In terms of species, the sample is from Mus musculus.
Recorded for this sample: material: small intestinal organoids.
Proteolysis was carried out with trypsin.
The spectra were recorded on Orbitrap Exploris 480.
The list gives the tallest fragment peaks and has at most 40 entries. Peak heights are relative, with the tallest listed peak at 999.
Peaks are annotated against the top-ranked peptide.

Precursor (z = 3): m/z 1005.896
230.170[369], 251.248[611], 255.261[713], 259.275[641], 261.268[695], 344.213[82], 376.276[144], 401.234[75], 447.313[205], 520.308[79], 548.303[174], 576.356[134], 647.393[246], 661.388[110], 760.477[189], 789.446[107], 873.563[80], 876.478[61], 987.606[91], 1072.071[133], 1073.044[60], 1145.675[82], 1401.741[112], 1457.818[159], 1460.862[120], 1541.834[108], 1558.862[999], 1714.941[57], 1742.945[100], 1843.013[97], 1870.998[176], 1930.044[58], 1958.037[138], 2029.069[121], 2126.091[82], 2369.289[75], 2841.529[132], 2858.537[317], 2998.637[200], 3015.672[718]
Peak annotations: 376.276 [y1 +K(+229.16)], 447.313 [y2 +A], 576.356 [y3 +E], 647.393 [y4 +A], 760.477 [y5 +L], 873.563 [y6 +L], 987.606 [y7 +N], 1145.675 [y9 +SA], 1457.818 [y12 +PSQ], 344.213 [b1 +(+229.16)-N], 401.234 [b2 +G], 548.303 [b3 +F], 661.388 [b4 +I], 789.446 [b5 +Q], 876.478 [b6 +S], 1558.862 [b10], 1742.945 [b12 +PS], 1870.998 [b13 +Q], 1958.037 [b14 +S], 2029.069 [b15 +A], 1072.071 [b16++ +N], 2369.289 [b18 +LL], 1541.834 [b10-NH3], 2126.091 [b16-NH3], 520.308 [a3], 1843.013 [a13], 1930.044 [a14], 3015.672 [parent], 230.170 [tag ion]
Likeliest peptide: (+229.16)-NGFIQSLK(+229.16)D(-18.01)DPSQSANLLAEAK(+229.16) (confidence 45%); (+229.16)-NGFIQSLK(+229.16)DD(-18.01)PSQSANLLAEAK(+229.16) (confidence 45%)